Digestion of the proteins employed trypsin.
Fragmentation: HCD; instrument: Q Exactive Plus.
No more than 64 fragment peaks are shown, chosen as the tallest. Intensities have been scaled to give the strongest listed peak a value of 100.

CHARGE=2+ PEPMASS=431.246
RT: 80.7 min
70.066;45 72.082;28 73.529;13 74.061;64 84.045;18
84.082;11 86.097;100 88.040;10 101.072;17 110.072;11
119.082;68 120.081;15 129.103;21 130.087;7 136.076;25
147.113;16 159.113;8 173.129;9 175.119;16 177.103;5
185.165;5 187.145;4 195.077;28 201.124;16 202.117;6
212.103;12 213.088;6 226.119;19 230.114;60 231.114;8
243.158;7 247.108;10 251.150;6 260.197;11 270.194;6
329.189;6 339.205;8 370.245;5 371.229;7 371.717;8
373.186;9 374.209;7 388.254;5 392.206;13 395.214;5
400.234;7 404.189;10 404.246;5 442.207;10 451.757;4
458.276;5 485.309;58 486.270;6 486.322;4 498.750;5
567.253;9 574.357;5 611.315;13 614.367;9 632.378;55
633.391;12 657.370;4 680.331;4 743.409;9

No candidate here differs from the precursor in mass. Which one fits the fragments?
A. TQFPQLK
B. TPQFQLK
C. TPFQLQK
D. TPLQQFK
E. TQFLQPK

The answer is A, TQFPQLK. b and y ions that find a matching peak: 7 for A, 3 for B, 2 for C, 1 for D and 5 for E.

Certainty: 99%
Fragment matches: 147.11 = y1, 260.20 = y2, 388.25 = y3, 485.31 = y4, 243.16 = y4^2, 632.38 = y5, 230.11 = b2, 129.10 = y1-H2O, 130.09 = y1-NH3, 370.25 = y3-H2O, 371.23 = y3-NH3, 743.41 = y6-NH3, 212.10 = b2-H2O, 213.09 = b2-NH3, 74.06 = a1, 202.12 = a2, 226.12 = internal-PQ, 339.21 = internal-PQL, 373.19 = internal-QFP, 486.27 = internal-FPQL, 70.07 = P immonium, 84.05 = Q-NH3 immonium, 84.08 = K-NH3 immonium, 86.10 = L/I immonium, 101.07 = Q immonium, 120.08 = F immonium